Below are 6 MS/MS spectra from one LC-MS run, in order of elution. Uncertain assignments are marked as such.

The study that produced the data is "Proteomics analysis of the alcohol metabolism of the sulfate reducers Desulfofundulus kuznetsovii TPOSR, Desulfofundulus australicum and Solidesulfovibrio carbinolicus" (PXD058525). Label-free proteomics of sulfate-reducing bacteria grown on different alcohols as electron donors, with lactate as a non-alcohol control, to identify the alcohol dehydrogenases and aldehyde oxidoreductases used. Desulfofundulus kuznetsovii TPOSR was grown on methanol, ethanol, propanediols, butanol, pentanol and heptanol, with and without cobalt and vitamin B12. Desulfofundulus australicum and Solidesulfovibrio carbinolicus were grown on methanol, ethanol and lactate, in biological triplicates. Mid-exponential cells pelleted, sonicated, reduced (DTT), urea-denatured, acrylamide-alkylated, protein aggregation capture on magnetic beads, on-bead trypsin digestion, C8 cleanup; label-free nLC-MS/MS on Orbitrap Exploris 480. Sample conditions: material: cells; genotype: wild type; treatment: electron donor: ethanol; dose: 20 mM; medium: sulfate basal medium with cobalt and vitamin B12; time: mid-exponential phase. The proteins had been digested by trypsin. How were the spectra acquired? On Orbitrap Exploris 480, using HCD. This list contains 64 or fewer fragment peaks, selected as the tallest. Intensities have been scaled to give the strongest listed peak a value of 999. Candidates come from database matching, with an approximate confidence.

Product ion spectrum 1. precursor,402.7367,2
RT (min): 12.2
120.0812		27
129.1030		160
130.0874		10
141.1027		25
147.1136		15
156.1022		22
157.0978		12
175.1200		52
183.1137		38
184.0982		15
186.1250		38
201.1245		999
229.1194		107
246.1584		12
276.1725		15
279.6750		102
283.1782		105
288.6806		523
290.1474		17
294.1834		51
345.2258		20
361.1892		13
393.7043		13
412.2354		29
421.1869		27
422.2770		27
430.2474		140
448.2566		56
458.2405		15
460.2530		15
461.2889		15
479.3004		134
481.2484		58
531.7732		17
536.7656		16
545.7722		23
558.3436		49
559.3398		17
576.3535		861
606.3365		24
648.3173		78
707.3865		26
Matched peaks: 147.1136 [y1] | 294.1834 [y2] | 422.2770 [y3] | 479.3004 [y4] | 576.3535 [y5] | 288.6806 [y5++] | 345.2258 [y6++] | 229.1194 [b2] | 129.1030 [y1-H2O] | 130.0874 [y1-NH3] | 276.1725 [y2-H2O] | 461.2889 [y4-H2O] | 201.1245 [a2] | 186.1250 [internal GK] | 283.1782 [internal PGK] | 430.2474 [internal PGKF] | 120.0812 [imm F]
Top hit: DLPGKFK (98%)
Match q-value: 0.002
Protein: Sulfite reductase, assimilatory-type (C3Y92_10065, A0A4V0YQU8)

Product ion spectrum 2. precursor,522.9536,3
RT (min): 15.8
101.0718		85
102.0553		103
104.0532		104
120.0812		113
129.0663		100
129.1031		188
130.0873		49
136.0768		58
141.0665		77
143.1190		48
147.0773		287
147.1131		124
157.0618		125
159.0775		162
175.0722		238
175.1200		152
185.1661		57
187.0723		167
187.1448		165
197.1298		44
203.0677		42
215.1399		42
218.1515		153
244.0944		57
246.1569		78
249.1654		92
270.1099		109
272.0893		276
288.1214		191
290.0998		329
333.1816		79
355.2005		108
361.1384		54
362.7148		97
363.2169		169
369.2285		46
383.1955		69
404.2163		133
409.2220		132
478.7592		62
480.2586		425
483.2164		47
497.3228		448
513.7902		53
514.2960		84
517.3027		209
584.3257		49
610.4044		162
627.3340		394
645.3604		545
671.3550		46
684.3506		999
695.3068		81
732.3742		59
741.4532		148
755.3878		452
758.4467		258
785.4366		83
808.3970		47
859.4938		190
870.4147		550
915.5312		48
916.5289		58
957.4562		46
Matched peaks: 147.1131 [y1] | 497.3228 [y4] | 249.1654 [y4++] | 610.4044 [y5] | 741.4532 [y6] | 957.4562 [b9] | 129.1031 [y1-H2O] | 130.0873 [y1-NH3] | 362.7148 [y6-NH3++] | 695.3068 [b7-H2O] | 808.3970 [b8-H2O] | 101.0718 [imm Q] | 104.0532 [imm M]
Top hit: NPQTNASIMLPPRK (70%); anything else (30%)
Probably co-isolated: SSDAGFAYAR/2 at m/z 522.74, with 175.0722 [b2] | 175.1200 [y1] | 246.1569 [y2] | 290.0998 [b3] | 361.1384 [b4] | 409.2220 [y3] | 480.2586 [y4] | 627.3340 [y5] | 684.3506 [y6] | 755.3878 [y7] | 870.4147 [y8]

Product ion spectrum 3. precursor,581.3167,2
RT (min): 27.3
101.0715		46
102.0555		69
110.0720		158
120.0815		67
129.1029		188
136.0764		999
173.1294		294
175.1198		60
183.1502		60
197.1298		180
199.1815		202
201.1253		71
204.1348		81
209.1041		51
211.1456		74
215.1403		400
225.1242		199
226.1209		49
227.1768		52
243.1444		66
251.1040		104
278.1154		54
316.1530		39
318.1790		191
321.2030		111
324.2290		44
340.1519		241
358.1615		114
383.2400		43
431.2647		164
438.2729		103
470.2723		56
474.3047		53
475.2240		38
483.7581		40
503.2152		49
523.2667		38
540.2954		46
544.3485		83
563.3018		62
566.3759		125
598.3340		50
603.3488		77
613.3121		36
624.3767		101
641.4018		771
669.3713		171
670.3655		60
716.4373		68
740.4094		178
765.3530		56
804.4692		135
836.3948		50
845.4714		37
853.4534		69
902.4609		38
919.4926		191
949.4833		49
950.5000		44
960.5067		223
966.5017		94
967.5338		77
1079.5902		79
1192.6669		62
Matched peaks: 204.1348 [y2] | 318.1790 [y3] | 431.2647 [y4] | 544.3485 [y5] | 641.4018 [y6] | 321.2030 [y6++] | 804.4692 [y7] | 919.4926 [y8] | 358.1615 [b3] | 624.3767 [y6-NH3] | 902.4609 [y8-NH3] | 225.1242 [b2-H2O] | 340.1519 [b3-H2O] | 503.2152 [b4-H2O] | 102.0555 [a1] | 215.1403 [a2] | 183.1502 [internal PL-CO] | 211.1456 [internal PL] | 243.1444 [internal NK] | 324.2290 [internal PLL] | 438.2729 [internal PLLN] | 136.0764 [imm Y]
Top hit: ELDYPLLNKG (99%)
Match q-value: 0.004
Protein: Glycine--tRNA ligase alpha subunit (glyQ, A0A4V0YQU6)
Probably co-isolated: IIQQVRPDEIYNLAAQSHVK/4 at m/z 581.32, with 227.1768 [b2] | 383.2400 [y3] | 470.2723 [y4] | 598.3340 [y5] | 669.3713 [y6] | 740.4094 [y7] | 967.5338 [y9] | 1079.5902 [b9]

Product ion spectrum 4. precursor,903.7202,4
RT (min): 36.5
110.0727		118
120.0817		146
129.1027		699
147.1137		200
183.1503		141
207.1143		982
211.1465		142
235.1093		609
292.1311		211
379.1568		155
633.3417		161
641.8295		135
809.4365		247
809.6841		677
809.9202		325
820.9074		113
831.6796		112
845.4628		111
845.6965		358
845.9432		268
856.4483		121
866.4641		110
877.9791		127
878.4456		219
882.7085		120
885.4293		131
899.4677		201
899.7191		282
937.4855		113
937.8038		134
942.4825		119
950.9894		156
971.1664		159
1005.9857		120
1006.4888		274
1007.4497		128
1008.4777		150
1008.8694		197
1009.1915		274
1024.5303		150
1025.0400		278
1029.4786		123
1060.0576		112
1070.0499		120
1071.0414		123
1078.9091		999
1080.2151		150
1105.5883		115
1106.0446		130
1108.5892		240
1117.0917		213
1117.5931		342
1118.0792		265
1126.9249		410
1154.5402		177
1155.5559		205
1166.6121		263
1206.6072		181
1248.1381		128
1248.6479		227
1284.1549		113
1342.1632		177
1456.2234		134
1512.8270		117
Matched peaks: no ion series assigned
Top hit: unknown

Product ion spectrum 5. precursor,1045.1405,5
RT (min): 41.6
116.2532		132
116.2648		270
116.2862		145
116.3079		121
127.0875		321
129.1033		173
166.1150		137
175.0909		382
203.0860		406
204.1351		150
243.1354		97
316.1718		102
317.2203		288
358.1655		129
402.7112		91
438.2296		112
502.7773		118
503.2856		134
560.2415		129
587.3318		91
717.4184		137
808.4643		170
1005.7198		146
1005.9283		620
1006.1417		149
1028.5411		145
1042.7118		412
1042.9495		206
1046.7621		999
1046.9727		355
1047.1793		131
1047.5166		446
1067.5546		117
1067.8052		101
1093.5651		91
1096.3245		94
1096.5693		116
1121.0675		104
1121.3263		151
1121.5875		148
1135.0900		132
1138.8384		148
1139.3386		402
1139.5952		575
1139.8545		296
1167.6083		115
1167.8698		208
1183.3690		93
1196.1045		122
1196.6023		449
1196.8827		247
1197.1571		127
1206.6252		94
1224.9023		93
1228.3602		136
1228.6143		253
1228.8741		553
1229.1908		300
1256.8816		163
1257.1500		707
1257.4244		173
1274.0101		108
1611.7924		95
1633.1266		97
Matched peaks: no ion series assigned
Top hit: unidentified

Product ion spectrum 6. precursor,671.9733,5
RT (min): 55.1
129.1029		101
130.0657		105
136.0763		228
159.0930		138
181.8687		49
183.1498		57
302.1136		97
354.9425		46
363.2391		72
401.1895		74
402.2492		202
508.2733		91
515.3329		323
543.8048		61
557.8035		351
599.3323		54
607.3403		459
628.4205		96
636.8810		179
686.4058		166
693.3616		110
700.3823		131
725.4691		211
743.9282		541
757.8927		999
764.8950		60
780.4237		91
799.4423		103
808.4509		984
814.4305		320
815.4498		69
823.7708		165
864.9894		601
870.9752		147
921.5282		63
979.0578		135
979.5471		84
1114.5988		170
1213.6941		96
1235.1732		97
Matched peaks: no ion series assigned
Top hit: no confident match